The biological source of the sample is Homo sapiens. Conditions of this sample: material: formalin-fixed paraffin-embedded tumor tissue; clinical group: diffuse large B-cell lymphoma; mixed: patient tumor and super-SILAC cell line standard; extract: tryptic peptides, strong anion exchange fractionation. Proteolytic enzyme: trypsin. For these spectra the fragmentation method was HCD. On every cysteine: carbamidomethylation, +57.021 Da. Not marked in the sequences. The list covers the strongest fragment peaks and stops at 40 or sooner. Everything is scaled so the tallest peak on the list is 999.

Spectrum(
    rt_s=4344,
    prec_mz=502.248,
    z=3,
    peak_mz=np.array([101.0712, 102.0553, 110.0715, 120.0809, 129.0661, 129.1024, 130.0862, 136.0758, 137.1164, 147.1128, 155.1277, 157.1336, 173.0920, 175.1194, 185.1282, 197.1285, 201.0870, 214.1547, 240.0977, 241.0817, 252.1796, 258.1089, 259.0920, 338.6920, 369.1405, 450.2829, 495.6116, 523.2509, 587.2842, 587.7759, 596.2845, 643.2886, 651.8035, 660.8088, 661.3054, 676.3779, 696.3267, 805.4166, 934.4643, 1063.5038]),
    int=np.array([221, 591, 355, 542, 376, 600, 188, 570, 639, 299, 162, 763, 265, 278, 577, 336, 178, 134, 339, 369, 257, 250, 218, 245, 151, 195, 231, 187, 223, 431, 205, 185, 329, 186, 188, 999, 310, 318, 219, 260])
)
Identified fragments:
y1: 175.1194
y3: 450.2829
y5: 676.3779
y5++: 338.6920
y6: 805.4166
y7: 934.4643
y8: 1063.5038
y9++: 596.2845
y10++: 660.8088
y11++: 696.3267
b2: 185.1282
y8-H2O++: 523.2509
y9-H2O++: 587.2842
y9-NH3++: 587.7759
y10-H2O++: 651.8035
a2: 157.1336
internal AE-CO: 173.0920
internal AE: 201.0870
internal EQ-H2O: 240.0977
internal EE-H2O: 241.0817
internal EQ: 258.1089
internal EE: 259.0920
Imm-Q: 101.0712
Imm-E: 102.0553
Imm-F: 120.0809
y10++ M+1: 661.3054
Interpretation: LAEQEEEPEKFR [0.99]
Elemental formula: C65H101N17O24
Explained intensity: 66%
Protein: TBC1 domain family member 8 (TBC1D8, O95759)
Location: 130-141
Precursor neutral mass: 1503.722 Da